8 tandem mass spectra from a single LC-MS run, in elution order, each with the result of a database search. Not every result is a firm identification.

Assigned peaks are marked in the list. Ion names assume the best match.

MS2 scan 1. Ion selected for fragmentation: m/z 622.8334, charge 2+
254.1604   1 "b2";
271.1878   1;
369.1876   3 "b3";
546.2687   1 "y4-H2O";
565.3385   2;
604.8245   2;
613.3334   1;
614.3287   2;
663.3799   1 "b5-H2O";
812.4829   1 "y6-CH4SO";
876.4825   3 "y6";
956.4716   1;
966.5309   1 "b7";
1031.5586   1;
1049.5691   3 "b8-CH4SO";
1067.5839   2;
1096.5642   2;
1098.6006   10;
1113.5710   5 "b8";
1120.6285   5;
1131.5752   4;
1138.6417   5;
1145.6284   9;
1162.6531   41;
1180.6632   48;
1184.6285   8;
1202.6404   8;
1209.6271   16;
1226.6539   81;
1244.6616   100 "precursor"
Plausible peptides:
#1 RPDRRERM[Oxidation]L [90%]

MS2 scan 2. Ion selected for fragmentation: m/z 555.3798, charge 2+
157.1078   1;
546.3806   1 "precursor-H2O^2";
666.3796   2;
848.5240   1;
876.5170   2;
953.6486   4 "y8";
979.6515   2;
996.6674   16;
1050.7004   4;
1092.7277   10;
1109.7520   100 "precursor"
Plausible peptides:
#1 RPIKILTRL [60%]

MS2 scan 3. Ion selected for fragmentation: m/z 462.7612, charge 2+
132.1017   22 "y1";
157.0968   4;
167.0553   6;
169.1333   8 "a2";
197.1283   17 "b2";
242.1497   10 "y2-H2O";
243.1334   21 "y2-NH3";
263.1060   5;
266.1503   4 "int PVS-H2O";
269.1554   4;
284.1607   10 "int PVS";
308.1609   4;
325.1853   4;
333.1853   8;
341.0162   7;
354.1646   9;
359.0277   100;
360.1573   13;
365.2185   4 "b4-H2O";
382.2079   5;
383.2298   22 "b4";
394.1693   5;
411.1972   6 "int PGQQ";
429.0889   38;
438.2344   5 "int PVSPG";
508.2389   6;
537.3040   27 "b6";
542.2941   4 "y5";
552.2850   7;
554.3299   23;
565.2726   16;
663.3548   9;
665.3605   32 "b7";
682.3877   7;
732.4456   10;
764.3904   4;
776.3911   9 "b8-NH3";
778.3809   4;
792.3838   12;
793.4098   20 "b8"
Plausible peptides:
#1 VPVSPGQQL [98%]

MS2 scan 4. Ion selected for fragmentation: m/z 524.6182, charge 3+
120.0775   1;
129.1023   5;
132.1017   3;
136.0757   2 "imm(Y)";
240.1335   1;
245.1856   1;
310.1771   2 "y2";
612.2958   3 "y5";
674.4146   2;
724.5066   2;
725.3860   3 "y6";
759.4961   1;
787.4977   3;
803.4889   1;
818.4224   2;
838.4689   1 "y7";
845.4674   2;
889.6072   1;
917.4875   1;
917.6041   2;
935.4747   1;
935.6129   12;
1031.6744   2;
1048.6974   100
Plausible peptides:
#1 NSQYLKLLSSQKY [90%]

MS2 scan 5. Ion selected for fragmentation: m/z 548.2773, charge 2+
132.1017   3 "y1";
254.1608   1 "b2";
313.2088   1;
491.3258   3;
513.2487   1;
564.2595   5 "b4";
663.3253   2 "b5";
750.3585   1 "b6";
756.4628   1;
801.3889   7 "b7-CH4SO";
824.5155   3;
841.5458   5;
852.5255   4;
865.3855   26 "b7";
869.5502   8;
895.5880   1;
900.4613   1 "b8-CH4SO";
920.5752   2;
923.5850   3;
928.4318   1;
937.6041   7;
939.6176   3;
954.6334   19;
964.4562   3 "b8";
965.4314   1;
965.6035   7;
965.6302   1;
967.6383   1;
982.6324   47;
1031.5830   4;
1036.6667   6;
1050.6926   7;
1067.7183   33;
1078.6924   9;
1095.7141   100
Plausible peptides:
#1 RPYM[Oxidation]VSDVL [90%]

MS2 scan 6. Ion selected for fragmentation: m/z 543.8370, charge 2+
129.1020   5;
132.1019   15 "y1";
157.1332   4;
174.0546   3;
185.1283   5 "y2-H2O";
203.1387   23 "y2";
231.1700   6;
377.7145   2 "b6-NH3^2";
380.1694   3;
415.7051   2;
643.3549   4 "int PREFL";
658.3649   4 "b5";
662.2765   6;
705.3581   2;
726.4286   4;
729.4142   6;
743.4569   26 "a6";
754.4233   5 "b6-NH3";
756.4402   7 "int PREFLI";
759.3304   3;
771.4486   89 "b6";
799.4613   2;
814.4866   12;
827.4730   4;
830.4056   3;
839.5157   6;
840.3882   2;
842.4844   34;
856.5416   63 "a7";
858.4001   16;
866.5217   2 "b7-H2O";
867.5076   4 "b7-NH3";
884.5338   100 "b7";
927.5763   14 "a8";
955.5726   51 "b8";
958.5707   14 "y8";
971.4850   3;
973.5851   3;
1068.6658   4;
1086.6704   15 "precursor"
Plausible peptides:
#1 KPREFLIAL [99%]

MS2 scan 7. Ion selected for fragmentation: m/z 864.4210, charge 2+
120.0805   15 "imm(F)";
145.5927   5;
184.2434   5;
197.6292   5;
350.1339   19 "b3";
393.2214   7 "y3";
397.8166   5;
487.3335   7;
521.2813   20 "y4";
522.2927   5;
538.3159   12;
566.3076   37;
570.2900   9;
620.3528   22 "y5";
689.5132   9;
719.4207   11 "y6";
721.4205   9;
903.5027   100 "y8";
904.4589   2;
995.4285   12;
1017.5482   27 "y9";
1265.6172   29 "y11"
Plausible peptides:
#1 SDFITM[Oxidation]NPSVVQRAF [99%]

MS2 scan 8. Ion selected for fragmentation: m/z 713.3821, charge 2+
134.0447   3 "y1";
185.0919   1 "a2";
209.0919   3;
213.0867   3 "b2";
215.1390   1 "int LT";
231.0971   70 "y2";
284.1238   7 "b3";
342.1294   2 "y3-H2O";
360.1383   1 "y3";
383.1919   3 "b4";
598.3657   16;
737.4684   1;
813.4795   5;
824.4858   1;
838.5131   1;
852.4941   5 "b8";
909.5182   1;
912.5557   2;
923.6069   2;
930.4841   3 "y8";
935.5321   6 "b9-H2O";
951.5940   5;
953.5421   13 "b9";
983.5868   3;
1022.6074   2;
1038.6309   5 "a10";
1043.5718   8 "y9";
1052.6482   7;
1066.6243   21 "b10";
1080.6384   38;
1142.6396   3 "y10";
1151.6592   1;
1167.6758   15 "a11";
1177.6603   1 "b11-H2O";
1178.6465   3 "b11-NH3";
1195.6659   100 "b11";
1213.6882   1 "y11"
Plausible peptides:
#1 DPAVIRSLTLEPD [99%]

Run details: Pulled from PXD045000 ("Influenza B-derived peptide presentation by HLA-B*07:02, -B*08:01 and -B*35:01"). The sample comes from Homo sapiens. Sample conditions: strain: C1R.B*07:02; material: B-lymphoblastoid cells; genotype: transfected with HLA-B*07:02; treatment: uninfected; extract: HLA class I peptides immunopurified with W6/32 antibody; fraction: pool 1. No protease was used to prepare these peptides. Run on Q Exactive.